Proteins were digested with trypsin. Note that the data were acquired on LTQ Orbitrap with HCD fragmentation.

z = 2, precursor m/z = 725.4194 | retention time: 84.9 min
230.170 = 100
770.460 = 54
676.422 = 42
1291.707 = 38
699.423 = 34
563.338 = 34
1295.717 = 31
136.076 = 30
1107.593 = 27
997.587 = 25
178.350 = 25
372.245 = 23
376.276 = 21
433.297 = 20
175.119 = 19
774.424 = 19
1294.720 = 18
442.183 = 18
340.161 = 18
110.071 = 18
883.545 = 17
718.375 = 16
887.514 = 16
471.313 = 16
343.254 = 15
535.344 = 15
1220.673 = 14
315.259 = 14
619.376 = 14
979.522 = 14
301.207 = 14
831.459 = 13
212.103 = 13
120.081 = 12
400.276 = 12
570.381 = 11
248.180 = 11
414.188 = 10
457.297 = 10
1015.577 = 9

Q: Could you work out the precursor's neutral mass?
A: By the relation M = (m/z − 1.00728) × 2, M is 1448.824 Da.

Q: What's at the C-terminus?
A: K = lysine.

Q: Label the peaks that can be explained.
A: {"whole tag": 230.17, "b1": 301.21, "b2": 372.25, "y1": 376.28, "y2": 433.30, "b3": 471.31, "y3": 619.38, "b5": 718.38, "b6": 831.46, "y6": 979.52}

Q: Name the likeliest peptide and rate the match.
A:
1. (tmt)-AAVSC(cam)LWGK(tmt): 99%

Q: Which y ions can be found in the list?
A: y1, y2, y3 and y6.

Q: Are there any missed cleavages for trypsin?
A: No site was missed.

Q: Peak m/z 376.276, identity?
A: mz=376.276; ion=y1; description=the last residue (K), charge 1+